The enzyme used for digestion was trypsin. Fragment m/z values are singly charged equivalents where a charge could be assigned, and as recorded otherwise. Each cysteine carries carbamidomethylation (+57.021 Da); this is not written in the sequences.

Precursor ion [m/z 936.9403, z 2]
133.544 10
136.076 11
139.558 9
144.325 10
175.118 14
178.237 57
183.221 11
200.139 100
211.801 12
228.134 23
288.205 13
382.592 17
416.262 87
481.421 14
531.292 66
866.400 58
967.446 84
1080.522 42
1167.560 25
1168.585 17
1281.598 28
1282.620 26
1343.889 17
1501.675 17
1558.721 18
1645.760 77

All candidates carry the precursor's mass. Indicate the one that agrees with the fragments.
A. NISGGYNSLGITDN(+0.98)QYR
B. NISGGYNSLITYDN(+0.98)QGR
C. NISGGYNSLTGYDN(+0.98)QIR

Answer C: NISGGYNSLTGYDN(+0.98)QIR.

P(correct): 0.95
Assigned peaks: 175.118 y1, 288.205 y2, 416.262 y3, 531.292 y4, 866.400 y7, 967.446 y8, 1080.522 y9, 1167.560 y10, 1281.598 y11, 1501.675 y13, 1558.721 y14, 1645.760 y15, 228.134 b2, 200.139 a2, 136.076 imm. Y